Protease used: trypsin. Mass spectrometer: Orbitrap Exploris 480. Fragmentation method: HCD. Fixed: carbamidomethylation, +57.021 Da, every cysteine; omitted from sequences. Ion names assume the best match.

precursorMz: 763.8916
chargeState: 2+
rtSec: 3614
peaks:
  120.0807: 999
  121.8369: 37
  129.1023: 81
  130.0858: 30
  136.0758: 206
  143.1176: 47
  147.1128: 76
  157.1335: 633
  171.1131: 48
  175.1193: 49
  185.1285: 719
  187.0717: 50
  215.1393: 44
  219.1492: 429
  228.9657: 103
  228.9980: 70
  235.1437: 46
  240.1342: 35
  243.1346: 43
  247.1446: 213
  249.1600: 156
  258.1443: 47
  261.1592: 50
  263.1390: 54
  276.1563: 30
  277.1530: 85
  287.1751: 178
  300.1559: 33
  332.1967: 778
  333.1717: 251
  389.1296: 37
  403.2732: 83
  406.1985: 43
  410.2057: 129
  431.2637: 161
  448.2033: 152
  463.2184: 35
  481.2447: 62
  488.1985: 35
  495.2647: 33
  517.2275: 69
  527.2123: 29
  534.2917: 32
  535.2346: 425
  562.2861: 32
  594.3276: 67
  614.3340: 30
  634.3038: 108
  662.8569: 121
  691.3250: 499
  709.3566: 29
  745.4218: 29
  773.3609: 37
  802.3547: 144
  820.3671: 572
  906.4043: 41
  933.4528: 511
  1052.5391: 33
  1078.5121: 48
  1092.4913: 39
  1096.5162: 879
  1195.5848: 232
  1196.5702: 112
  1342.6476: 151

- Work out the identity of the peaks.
  147.1128 is y1, 276.1563 is y2, 448.2033 is y4, 535.2346 is y5, 634.3038 is y6, 691.3250 is y7, 820.3671 is y8, 933.4528 is y9, 1096.5162 is y10, 1195.5848 is y11, 1342.6476 is y12, 185.1285 is b2, 332.1967 is b3, 431.2637 is b4, 594.3276 is b5, 129.1023 is y1-18, 130.0858 is y1-17, 258.1443 is y2-18, 517.2275 is y5-18, 802.3547 is y8-18, 1078.5121 is y10-18, 157.1335 is a2, 403.2732 is a4, 187.0717 is EG internal, 215.1393 is IE-28 internal, 219.1492 is FV-28 internal, 235.1437 is VY-28 internal, 243.1346 is IE internal, 247.1446 is FV internal, 249.1600 is YI-28 internal, 261.1592 is IF internal, 263.1390 is VY internal, 277.1530 is YI internal, 300.1559 is IEG internal, 389.1296 is SDGE internal, 406.1985 is YIE internal, 410.2057 is FVY internal, 463.2184 is YIEG internal, 120.0807 is immonium F, 136.0758 is immonium Y

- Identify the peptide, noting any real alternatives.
  1) AIFVYIEGVSDGEK [0.99]

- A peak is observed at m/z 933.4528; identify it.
  m/z 933.4528 = y9; the last 9 residues (IEGVSDGEK), charge 1+.

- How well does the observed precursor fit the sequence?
  Calculation gives m/z 763.8905, hence an error of +1.5 ppm.

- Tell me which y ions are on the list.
  y1, y2, y4, y5, y6, y7, y8, y9, y10, y11 and y12.